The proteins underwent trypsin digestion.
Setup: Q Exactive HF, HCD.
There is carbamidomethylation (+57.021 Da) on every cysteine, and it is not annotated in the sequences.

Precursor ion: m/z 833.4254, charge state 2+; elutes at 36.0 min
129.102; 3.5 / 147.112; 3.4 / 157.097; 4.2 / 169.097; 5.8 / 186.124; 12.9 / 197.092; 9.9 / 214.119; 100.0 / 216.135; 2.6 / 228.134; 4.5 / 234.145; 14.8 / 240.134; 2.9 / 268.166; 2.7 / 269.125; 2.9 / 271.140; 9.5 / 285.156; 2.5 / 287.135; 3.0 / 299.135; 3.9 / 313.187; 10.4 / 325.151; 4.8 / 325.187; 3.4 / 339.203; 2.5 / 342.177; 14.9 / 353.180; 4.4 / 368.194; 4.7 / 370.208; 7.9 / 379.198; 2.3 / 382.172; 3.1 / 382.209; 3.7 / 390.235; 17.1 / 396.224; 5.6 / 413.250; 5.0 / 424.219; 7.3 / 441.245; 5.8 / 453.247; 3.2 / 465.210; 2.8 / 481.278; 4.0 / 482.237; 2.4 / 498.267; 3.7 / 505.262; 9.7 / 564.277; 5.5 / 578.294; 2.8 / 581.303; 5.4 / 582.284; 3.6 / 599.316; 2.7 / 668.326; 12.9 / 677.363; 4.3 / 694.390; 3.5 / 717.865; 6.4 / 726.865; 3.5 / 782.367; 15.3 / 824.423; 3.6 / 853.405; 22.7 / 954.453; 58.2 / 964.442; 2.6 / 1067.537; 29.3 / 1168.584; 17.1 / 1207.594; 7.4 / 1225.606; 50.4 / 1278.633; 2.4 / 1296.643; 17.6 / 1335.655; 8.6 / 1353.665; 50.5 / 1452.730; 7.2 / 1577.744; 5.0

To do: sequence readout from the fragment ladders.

The precursor's neutral mass is 1664.836 Da, given m/z 833.4254 and charge 2+.

In the y series, reading runs from the C-terminus and begins at water plus a proton (19.018):
y1 147.112: +128.094 = K
y2 234.145: +87.033 = S
y 390.235: +156.090 = a gap consistent with R, or G + V
y 505.262: +115.027 = D
y 668.326: +163.064 = Y
y 782.367: +114.041 = N
y 853.405: +71.038 = A
y 954.453: +101.048 = T
y 1067.537: +113.084 = L/I
y 1168.584: +101.047 = T
y 1225.606: +57.022 = G
y 1296.643: +71.037 = A
y 1353.665: +57.022 = G
y 1452.730: +99.065 = V
Taking the last y ion from MH+ leaves 213.11 = a gap consistent with G + R, or N + V

Starting from a proton (1.007), the b series reads from the N-terminus:
b2 214.119: +213.112 = a gap consistent with G + R, or N + V
b3 313.187: +99.068 = V
b4 370.208: +57.021 = G
b5 441.245: +71.037 = A
b6 498.267: +57.022 = G
b7 599.316: +101.049 = T

Partial sequence: [213.112]VGAGTLTANYD[156.090]SK. L = Leu or Ile.

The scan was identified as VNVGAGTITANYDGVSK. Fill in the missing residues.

VN weighs 213.111, for the gap of 213.112.
GV weighs 156.090, for the gap of 156.090.
Total: 1664.837 Da calculated, 1664.836 Da from the precursor.

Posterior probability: 99%
Fragment matches:
129.10 → y1-H2O
147.11 → y1
157.10 → VG internal
186.12 → a2
197.09 → b2-NH3
214.12 → b2
216.14 → y2-H2O
228.13 → VGA internal
234.15 → y2
269.13 → TAN-H2O internal
271.14 → NVG internal
285.16 → VGAG internal
287.14 → TAN internal
313.19 → b3
342.18 → NVGA internal
353.18 → b4-NH3
370.21 → b4
390.24 → y4
413.25 → a5
424.22 → b5-NH3
441.25 → b5
498.27 → b6
505.26 → y5
581.30 → b7-H2O
582.28 → b7-NH3
599.32 → b7
668.33 → y6
694.39 → b8-H2O
717.87 → y15-H2O^2
726.87 → y15^2
782.37 → y7
824.42 → prec-H2O^2
853.41 → y8
954.45 → y9
1067.54 → y10
1168.58 → y11
1207.59 → y12-H2O
1225.61 → y12
1278.63 → y13-H2O
1296.64 → y13
1335.66 → y14-H2O
1353.67 → y14
1452.73 → y15